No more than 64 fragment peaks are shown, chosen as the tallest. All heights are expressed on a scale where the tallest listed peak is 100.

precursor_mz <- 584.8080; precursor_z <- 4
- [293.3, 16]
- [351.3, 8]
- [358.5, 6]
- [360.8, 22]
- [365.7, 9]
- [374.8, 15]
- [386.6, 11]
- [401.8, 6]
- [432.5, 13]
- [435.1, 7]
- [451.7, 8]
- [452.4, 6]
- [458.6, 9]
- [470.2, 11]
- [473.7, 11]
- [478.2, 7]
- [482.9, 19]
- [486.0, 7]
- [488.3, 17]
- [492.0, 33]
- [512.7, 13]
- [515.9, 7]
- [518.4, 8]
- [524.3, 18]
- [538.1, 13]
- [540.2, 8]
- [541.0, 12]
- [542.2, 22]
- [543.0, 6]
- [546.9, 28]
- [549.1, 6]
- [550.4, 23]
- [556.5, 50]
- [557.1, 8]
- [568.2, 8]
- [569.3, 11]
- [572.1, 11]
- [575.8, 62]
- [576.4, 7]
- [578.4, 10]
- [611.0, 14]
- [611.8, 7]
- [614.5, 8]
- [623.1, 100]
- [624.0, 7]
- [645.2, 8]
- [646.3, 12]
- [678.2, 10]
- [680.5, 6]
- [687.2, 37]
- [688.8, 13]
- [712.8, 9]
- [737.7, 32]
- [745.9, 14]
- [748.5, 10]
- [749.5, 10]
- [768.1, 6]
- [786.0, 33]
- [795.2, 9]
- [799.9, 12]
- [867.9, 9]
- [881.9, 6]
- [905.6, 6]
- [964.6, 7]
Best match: TRETPYDTQSLQNALKETLK
How sure: almost certain, 99%
PTMs: none
Calculated mass: 2335.2020 Da
Explained intensity: 42%
Bond coverage: 8 of 19
Order not fixed by the main ion series: R2-T4, S10-N13, A14-K20
Peak annotations: 293.3 = b5++; 374.8 = b6++; 401.8 = y7++; 432.5 = b7++; 470.2 = b4-H2O; 482.9 = b8++; 488.3 = b4; 492.0 = y13+++; 546.9 = b9++; 623.1 = y11++; 687.2 = y12++; 737.7 = y13++; 745.9 = y19+++; 748.5 = b6; 768.1 = b13++; 786.0 = y14-H2O++; 795.2 = y14++; 964.6 = b8

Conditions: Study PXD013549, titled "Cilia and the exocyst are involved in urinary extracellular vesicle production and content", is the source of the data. Species of origin: Canis lupus familiaris. The sample: strain: MDCK; material: extracellular vesicles from conditioned medium; medium: MEM with 5% exosome-depleted FBS; extract: ultracentrifugation pellet, tryptic digest. Enzymatic digestion was performed using trypsin. Spectra from LTQ Orbitrap Elite. Fragments were measured at unit resolution, so match them within 0.5 m/z.